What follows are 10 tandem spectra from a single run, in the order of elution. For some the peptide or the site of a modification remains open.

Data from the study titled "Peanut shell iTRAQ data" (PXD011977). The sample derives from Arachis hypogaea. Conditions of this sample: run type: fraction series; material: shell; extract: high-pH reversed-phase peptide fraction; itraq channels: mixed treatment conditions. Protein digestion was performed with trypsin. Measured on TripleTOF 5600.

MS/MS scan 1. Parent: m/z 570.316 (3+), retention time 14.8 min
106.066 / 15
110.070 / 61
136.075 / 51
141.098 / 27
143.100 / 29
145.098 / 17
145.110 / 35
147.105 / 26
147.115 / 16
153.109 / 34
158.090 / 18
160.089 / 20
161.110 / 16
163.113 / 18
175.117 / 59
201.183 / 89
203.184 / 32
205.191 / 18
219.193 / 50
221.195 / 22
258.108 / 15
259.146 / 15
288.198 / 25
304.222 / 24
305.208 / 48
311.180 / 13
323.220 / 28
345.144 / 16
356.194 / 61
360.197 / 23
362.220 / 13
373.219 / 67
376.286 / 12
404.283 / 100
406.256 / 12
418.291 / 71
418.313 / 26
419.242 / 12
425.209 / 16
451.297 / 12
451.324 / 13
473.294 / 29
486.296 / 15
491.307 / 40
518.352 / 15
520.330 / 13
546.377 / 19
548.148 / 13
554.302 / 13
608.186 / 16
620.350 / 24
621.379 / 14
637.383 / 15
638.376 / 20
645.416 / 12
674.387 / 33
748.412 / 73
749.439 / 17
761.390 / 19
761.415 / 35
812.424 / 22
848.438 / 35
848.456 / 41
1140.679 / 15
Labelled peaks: y1 (175.117), y3 (373.219), y4 (486.296), y6 (674.387), y7 (761.415), y8 (848.456), b1 (404.283), b2 (491.307), b3 (620.350), b4 (748.412), y1-NH3 (158.090), y3-NH3 (356.194), b2-H2O (473.294), a1 (376.286)
Putative IDs:
  (itraq8)-VSEQLSSSTIPTR 99%
Elemental formula: C65[13C]7H125N20[15N]O26 | Calculated monoisotopic mass: 1707.9310 Da | Intensity explained: 33% | Peptide ends: one end was not made by the enzyme

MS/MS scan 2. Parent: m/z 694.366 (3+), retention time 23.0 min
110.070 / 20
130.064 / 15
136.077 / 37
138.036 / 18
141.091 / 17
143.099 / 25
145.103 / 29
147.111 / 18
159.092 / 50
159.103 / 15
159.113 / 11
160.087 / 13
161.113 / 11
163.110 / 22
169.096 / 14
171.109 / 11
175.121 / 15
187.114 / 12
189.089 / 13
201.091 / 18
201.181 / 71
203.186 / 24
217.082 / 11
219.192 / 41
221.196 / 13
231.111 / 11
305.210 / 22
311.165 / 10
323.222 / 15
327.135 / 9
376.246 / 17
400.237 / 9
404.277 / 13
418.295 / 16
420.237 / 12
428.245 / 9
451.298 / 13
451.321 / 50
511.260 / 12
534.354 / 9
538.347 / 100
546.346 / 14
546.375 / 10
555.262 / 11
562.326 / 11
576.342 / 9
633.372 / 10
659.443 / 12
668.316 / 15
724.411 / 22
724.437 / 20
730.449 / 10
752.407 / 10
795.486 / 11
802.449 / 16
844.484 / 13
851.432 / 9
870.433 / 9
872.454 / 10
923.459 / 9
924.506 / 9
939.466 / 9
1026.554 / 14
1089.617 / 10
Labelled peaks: y1 (451.321), y2 (538.347), y3 (724.437), y5 (924.506), b5 (428.245), b9 (870.433), b2-H2O (169.096), b10-H2O (939.466), a2 (159.113), Imm-W (159.092), tag ion (305.210)
Putative IDs:
  VSAGLAENQSLSEAWSK(itraq8) 85%
Elemental formula: C83[13C]7H145N24[15N]O31 | Calculated monoisotopic mass: 2080.0744 Da | Intensity explained: 27%

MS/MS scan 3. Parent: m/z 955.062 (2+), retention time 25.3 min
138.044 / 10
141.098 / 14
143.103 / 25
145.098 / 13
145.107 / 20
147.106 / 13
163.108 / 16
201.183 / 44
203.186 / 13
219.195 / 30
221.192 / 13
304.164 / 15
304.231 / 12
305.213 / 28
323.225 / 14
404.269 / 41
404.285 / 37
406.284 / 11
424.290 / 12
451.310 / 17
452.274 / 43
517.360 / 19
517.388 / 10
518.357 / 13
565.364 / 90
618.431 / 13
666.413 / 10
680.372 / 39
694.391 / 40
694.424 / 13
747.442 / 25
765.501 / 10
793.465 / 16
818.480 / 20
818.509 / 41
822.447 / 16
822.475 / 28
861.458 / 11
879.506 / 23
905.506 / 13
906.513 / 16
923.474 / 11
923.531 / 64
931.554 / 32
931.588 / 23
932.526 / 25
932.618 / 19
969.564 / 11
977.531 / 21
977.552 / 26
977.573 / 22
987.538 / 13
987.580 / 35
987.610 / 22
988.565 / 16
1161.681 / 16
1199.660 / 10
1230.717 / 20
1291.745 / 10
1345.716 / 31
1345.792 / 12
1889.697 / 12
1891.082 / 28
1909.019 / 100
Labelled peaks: y1 (451.310), y3 (565.364), y7 (977.552), y9 (1161.681), b1 (404.285), b2 (517.360), b4 (747.442), b5 (818.480), b6 (931.588), tag ion (305.213)
Putative IDs:
  (itraq8)-VITEAIPDTVGGK(itraq8) isolated at M+1 98%
Elemental formula: C71[13C]14H146N20[15N]2O26 | Calculated monoisotopic mass: 1907.1189 Da | Intensity explained: 20%

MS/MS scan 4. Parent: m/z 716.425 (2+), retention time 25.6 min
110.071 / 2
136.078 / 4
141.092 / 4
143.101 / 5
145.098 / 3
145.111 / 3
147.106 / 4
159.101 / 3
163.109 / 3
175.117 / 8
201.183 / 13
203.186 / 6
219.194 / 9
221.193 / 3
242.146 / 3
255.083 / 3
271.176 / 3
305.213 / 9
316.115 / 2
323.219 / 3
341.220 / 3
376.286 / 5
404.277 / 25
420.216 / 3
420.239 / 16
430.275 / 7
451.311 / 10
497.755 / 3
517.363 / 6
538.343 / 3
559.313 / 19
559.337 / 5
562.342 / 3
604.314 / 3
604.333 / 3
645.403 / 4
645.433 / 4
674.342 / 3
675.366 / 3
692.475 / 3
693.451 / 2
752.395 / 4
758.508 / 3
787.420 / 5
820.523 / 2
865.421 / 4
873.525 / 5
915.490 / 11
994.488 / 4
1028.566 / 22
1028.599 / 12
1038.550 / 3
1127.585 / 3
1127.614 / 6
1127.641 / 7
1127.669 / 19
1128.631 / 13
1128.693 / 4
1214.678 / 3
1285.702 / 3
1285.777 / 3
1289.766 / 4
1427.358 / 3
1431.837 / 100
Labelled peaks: y1 (175.117), y4 (430.275), y5 (559.313), y6 (674.342), y7 (787.420), y8 (915.490), y9 (1028.566), b1 (404.277), b2 (517.363), b3 (645.433), b4 (758.508), b5 (873.525), y2-NH3 (271.176), b8-NH3 (1127.614), a1 (376.286), precursor (1431.837), tag ion (305.213)
Putative IDs:
  (itraq8)-VIQIDEAALR 99%
Elemental formula: C56[13C]7H110N17[15N]O19 | Calculated monoisotopic mass: 1430.8400 Da | Intensity explained: 52% | Peptide ends: one end was not made by the enzyme

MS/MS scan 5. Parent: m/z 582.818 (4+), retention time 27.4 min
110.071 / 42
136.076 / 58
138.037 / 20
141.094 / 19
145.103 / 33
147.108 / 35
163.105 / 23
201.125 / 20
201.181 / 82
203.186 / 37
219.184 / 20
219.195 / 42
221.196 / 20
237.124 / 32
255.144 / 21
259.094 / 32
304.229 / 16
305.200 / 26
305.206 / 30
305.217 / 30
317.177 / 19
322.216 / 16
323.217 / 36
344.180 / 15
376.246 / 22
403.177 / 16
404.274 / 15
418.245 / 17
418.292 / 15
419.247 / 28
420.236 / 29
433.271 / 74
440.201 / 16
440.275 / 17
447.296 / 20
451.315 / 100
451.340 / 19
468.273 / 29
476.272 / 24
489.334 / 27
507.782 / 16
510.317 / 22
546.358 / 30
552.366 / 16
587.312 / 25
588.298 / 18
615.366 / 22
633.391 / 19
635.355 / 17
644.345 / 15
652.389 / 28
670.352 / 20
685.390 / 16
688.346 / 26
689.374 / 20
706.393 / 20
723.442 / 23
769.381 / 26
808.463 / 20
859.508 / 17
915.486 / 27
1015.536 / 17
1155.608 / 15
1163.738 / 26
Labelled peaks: y1 (451.315), y3 (652.389), y4 (723.442), b1 (419.247), b2 (476.272), b3 (587.312), b4 (688.346), b6 (915.486), y3-NH3 (635.355), y4-NH3 (706.393), b4-H2O (670.352), Imm-Y (136.076)
Putative IDs:
  (itraq8)-NGQ(-nh3)TLNVLVTYDANSK(itraq8) 65%

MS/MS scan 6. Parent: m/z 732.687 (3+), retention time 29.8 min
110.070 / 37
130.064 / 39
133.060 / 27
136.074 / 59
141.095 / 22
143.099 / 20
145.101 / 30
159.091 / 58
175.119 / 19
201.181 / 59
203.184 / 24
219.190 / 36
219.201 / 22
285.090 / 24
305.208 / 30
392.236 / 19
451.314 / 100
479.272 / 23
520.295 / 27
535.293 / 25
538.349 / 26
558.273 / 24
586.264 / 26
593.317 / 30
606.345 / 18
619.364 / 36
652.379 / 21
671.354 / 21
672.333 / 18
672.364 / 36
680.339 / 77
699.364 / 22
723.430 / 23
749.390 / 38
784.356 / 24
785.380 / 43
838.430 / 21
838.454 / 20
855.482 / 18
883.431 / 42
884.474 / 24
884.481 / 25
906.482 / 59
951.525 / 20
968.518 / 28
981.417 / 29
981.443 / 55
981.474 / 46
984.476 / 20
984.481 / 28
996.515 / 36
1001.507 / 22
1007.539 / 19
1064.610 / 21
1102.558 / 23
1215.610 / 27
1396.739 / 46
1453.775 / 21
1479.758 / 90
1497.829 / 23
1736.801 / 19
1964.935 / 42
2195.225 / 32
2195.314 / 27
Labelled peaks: y1 (133.060), y11 (1215.610), b1 (392.236), b2 (479.272), b3 (593.317), b4 (680.339), b6 (981.443), b13 (1736.801), b15 (1964.935), y7-H2O (749.390), Imm-H (110.070), Imm-Y (136.074), Imm-W (159.091), tag ion (305.208)
Putative IDs:
  (itraq8)-SSNSWDPSYTHIGIDVN 60%

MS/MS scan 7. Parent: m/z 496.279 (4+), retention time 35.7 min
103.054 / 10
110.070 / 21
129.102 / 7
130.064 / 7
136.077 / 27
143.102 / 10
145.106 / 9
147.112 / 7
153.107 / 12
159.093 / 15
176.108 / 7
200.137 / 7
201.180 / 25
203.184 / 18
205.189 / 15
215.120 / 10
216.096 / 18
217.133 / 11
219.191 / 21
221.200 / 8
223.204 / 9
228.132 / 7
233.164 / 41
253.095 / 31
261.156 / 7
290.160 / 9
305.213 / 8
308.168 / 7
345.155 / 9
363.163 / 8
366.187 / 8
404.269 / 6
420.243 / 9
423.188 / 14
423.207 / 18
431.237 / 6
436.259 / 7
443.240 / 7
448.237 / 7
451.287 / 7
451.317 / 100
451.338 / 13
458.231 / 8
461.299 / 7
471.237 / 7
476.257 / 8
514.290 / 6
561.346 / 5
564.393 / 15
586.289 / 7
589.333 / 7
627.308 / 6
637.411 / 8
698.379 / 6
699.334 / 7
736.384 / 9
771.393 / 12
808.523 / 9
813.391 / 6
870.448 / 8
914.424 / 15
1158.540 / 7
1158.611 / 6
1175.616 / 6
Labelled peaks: y1 (451.317), y2 (564.393), y4 (808.523), b2 (261.156), b4 (476.257), b5 (589.333), b11-H2O++ (627.308), a2 (233.164), int GLH (308.168), int FTN-H2O (345.155), int FTN (363.163), int YGLH (471.237), Imm-H (110.070), Imm-Y (136.077), tag ion (305.213)
Putative IDs:
  IFTNLYGLHDPFLK(itraq8) 75%

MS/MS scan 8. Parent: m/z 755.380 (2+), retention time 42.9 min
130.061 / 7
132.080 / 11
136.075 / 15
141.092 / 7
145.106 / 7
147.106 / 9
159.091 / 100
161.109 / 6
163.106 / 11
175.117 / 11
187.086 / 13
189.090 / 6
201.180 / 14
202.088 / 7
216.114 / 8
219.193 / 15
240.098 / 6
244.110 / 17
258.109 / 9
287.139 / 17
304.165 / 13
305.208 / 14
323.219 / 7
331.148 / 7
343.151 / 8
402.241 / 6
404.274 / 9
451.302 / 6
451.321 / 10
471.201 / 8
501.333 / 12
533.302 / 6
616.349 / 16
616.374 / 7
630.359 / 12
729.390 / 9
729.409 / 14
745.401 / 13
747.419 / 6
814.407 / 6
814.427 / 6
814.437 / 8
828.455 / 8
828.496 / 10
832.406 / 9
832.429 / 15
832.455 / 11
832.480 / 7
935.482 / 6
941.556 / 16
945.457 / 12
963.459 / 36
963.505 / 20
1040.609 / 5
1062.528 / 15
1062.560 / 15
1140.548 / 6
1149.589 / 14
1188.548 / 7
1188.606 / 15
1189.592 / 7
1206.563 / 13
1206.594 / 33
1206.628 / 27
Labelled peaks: y2 (304.165), b2 (501.333), b3 (616.349), b4 (745.401), b5 (832.429), b6 (963.459), b7 (1062.560), b8 (1149.589), b9 (1206.594), b5-H2O (814.427), b6-H2O (945.457), b9-H2O (1188.606), a6 (935.482), Imm-W (159.091)
Putative IDs:
  (itraq8)-PVDESMVSGWV 99%
Elemental formula: C60[13C]7H104N15[15N]O21S | Calculated monoisotopic mass: 1508.7488 Da | Intensity explained: 38%

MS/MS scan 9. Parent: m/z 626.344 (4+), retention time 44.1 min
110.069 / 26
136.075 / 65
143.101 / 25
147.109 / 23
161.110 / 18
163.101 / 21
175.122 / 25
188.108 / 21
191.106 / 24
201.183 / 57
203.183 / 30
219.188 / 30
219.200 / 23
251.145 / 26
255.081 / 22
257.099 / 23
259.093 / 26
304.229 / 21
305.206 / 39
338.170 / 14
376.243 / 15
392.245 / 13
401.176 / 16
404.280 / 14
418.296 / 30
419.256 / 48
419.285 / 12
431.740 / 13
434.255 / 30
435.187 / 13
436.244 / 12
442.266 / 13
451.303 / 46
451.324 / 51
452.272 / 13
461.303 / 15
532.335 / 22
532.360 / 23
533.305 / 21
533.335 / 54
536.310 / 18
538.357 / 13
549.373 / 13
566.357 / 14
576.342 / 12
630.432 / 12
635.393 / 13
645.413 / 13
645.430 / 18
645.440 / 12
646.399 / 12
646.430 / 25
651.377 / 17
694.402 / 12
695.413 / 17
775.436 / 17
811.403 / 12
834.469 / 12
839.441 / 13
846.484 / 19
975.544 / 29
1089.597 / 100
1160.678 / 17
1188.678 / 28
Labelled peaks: y1 (451.324), y2 (538.357), b2 (576.342), b5++ (431.740), b6 (975.544), b7 (1089.597), b8 (1188.678), b9++ (651.377), a8 (1160.678), Imm-Y (136.075)
Putative IDs:
  (itraq8)-RDGQTLNVLVTYDANSK(itraq8) 70%

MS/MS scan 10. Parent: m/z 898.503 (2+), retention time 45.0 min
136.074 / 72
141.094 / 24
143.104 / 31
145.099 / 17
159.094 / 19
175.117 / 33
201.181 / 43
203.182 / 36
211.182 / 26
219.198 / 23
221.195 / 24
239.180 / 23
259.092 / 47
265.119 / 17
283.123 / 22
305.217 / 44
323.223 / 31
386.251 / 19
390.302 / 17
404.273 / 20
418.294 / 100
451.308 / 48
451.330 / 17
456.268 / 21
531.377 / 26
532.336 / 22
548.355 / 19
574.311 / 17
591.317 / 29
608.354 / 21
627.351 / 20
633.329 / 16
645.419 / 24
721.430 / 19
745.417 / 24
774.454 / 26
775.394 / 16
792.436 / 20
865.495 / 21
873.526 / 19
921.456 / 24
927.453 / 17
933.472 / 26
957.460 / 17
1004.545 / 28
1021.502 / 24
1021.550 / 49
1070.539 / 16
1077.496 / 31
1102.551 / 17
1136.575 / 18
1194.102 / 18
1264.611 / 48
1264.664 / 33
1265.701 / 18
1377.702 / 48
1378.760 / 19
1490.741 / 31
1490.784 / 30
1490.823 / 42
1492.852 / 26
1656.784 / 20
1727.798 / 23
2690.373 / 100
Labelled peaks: y1 (175.117), y5 (591.317), y9 (1021.550), y10 (1136.575), y12 (1264.611), y13 (1377.702), b1 (418.294), b2 (531.377), b5 (774.454), b6 (873.526), b7 (1004.545), a1 (390.302), Imm-Y (136.074)
Putative IDs:
  (itraq8)-LLGADVMSIPGVYR isolated at M+1 99%
Elemental formula: C74[13C]7H135N20[15N]O22S | Calculated monoisotopic mass: 1794.0016 Da | Intensity explained: 28%